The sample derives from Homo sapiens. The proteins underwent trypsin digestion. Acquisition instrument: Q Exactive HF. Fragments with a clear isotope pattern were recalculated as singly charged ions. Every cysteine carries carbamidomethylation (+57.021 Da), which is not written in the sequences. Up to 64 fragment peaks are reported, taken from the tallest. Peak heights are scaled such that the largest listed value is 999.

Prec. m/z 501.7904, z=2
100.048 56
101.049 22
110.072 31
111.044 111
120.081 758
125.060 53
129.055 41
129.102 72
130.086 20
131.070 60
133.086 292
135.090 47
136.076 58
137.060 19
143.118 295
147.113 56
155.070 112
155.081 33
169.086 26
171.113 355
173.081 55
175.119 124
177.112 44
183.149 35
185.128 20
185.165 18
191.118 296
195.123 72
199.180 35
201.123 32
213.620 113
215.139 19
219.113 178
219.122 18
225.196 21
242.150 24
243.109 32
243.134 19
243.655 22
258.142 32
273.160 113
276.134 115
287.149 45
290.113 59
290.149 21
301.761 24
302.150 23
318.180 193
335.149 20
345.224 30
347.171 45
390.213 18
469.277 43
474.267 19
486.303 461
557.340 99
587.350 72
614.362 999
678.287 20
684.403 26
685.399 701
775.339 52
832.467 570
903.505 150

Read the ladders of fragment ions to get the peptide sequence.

The precursor at m/z 501.7904, charge 2+, has a neutral mass of 1001.566 Da.

y ladder (C-terminus first), start = water + proton (19.018):
y1 175.119: +156.101 = R
y ion 486.303: +311.184 = an unread stretch
y ion 557.340: +71.037 = A
y ion 614.362: +57.022 = G
y ion 685.399: +71.037 = A
y ion 832.467: +147.068 = F
y ion 903.505: +71.038 = A
Subtracting the last y ion from MH+: 99.07 = V

Take a proton (1.007) as the start and read the b series from the N-terminus:
b2 171.113: +170.106 = possibly A + V, or G + L/I (order not shown)
b3 318.180: +147.067 = F

The steps fix VAFAGA[311.184 Da]R, where a mass stands for residues that they leave open.

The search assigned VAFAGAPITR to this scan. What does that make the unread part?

The gap of 311.184 is PIT, calculated 311.185.
Its calculated mass is 1001.566 Da, and the precursor gives 1001.566.

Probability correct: 0.99
Ions assigned: F immonium at 120.081; a2 at 143.118; b2 at 171.113; y1 at 175.119; int(AF-CO) at 191.118; int(IT) at 215.139; int(AF) at 219.113; int(FAG) at 276.134; int(AFA) at 290.149; b3 at 318.180; int(AFAG) at 347.171; y4-NH3 at 469.277; y4 at 486.303; y5 at 557.340; y6 at 614.362; y7 at 685.399; y8 at 832.467; y9 at 903.505